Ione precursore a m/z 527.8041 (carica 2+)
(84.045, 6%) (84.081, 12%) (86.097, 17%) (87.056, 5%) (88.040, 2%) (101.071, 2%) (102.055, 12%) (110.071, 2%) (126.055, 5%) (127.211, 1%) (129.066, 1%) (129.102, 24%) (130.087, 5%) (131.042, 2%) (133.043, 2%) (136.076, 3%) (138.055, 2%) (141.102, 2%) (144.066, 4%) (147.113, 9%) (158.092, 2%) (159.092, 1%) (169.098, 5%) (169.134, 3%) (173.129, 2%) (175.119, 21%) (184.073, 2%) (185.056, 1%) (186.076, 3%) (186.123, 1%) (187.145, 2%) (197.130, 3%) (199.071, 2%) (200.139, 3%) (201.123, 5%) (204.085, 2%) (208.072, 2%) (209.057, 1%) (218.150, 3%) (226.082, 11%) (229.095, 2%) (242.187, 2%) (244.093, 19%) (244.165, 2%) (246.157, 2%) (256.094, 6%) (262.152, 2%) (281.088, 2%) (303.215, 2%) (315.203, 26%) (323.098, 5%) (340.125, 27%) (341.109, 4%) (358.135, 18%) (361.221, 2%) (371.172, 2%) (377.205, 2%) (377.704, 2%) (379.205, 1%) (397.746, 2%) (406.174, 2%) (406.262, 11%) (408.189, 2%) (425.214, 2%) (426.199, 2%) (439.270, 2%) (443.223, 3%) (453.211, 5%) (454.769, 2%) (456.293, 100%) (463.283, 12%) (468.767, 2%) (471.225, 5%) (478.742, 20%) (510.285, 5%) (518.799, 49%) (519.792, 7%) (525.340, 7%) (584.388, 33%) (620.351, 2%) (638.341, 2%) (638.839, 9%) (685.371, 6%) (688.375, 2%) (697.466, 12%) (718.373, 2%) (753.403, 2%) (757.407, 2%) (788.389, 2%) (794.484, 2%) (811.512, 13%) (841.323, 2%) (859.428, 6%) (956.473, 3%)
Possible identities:
1. ENNLKPLAR, high, 99%
Modified residues: none | Formula: C45H79N15O14 | Monoisotopic mass: 1053.5931 Da | Precursor error: +0.5 ppm | Matched intensity: 62% | Species: Nezara viridula
Interpreted peaks: 84.045 imm. E-H2O, 84.081 imm. K-NH3, 86.097 imm. L/I, 87.056 imm. N, 102.055 a1, 158.092 y1-NH3, 175.119 y1, 226.082 b2-H2O, 229.095 internal NN, 242.187 internal LK, 244.093 b2, 246.157 y2, 340.125 b3-H2O, 341.109 b3-NH3, 358.135 b3, 397.746 y7-NH3 2+, 406.262 y7 2+, 439.270 y4-NH3, 443.223 a4, 453.211 b4-H2O, 454.769 y8-NH3 2+, 456.293 y4, 463.283 y8 2+, 471.225 b4, 518.799 precursor-H2O 2+, 584.388 y5, 697.466 y6, 794.484 y7-NH3, 811.512 y7

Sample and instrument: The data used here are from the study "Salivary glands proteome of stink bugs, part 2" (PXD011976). Source species: Nezara viridula. Conditions of this sample: material: salivary glands; sex and stage: mature female; extract: soluble protein extract, trypsin digest. Proteolysis: trypsin. MS used: Q Exactive Plus.